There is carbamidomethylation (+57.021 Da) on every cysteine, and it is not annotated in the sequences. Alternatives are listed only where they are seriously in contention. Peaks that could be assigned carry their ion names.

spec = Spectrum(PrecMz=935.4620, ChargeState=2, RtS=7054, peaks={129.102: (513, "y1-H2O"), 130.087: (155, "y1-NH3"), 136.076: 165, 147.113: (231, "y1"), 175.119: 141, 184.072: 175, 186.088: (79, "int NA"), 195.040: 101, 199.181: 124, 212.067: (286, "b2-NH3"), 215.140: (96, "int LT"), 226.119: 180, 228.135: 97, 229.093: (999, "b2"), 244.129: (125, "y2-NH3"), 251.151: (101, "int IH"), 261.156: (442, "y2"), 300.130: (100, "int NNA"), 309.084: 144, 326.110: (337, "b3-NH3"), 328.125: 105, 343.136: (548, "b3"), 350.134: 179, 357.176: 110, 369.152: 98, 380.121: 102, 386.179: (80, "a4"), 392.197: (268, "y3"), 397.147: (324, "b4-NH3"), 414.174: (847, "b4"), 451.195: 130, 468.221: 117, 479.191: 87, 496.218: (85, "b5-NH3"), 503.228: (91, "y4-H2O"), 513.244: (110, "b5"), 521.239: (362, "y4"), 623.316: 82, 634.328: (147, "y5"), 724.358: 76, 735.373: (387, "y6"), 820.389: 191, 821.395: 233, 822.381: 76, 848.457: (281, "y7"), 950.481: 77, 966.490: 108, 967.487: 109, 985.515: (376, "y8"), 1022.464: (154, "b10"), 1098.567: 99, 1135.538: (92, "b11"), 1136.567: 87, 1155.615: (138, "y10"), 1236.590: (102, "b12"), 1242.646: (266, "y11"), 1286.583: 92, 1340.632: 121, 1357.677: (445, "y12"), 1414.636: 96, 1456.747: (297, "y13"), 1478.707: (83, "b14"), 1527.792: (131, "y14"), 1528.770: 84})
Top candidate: NNNAVDSGIHLTIEMNK (99%)
Molecular formula: C77H128N24O28S | Theoretical neutral mass: 1868.9051 Da | Error: +2.3 ppm | Intensity explained: 72% | Bonds covered: 14 of 16 | Observed mass: 1868.909 Da | Residues whose order the peaks leave open: G8-I9

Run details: Sampled organism(s): Homo sapiens. Sample conditions: material: cell line; strain: OVCAR5. The proteins were cleaved with trypsin. Fragmented using HCD.